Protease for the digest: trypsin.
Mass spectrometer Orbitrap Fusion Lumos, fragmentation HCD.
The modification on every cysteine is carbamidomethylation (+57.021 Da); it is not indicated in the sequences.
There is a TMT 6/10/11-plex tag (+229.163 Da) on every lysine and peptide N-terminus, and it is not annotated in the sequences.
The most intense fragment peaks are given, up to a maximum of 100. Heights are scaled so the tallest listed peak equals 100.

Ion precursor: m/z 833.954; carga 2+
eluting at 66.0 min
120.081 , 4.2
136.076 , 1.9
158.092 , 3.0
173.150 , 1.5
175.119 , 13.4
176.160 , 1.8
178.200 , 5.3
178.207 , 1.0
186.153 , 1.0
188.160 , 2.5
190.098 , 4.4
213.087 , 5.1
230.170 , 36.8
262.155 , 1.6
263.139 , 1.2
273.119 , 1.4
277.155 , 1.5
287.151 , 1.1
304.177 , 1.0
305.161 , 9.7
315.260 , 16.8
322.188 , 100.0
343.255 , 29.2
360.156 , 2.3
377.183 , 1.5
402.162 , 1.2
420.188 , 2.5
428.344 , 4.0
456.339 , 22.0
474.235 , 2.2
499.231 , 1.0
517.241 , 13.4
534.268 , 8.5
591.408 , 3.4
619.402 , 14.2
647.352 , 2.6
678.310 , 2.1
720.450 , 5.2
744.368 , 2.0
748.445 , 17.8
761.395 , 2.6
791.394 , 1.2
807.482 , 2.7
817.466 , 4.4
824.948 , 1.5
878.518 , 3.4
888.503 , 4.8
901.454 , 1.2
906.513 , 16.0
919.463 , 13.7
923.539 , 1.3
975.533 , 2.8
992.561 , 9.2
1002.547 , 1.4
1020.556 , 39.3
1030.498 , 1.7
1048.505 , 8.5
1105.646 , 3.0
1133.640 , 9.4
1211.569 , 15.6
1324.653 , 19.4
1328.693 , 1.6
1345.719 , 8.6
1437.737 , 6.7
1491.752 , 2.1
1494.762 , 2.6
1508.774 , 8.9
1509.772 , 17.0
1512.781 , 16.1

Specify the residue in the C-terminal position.
R = arginine.

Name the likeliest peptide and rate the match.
{"LLYESANIPDFR": "high"}

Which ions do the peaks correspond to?
120.081 is imm. F | 136.076 is imm. Y | 158.092 is y1-NH3 | 175.119 is y1 | 213.087 is int(PD) | 230.170 is tag ion | 273.119 is int(SAN) | 277.155 is int(LY) | 304.177 is y2-H2O | 305.161 is y2-NH3 | 315.260 is a1 | 322.188 is y2 | 343.255 is b1 | 360.156 is int(PDF) | 402.162 is int(ESAN) | 420.188 is y3-NH3 | 428.344 is a2 | 456.339 is b2 | 517.241 is y4-NH3 | 534.268 is y4 | 591.408 is a3 | 619.402 is b3 | 647.352 is y5 | 720.450 is a4 | 744.368 is y6-NH3 | 748.445 is b4 | 761.395 is y6 | 817.466 is b5-H2O | 824.948 is parent-H2O++ | 878.518 is a6 | 888.503 is b6-H2O | 901.454 is y8-H2O | 906.513 is b6 | 919.463 is y8 | 992.561 is a7 | 1002.547 is b7-H2O | 1020.556 is b7 | 1030.498 is y9-H2O | 1048.505 is y9 | 1105.646 is a8 | 1133.640 is b8 | 1211.569 is y10 | 1324.653 is y11 | 1328.693 is b10-NH3 | 1345.719 is b10

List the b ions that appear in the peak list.
b1, b2, b3, b4, b6, b7, b8 and b10.

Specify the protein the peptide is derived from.
UDP-glucuronosyltransferase 3A2 (Ugt3a2, Q8JZZ0), residues 56 to 67 (not unique: other genes encoding it, 1).

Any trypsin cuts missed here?
It has none.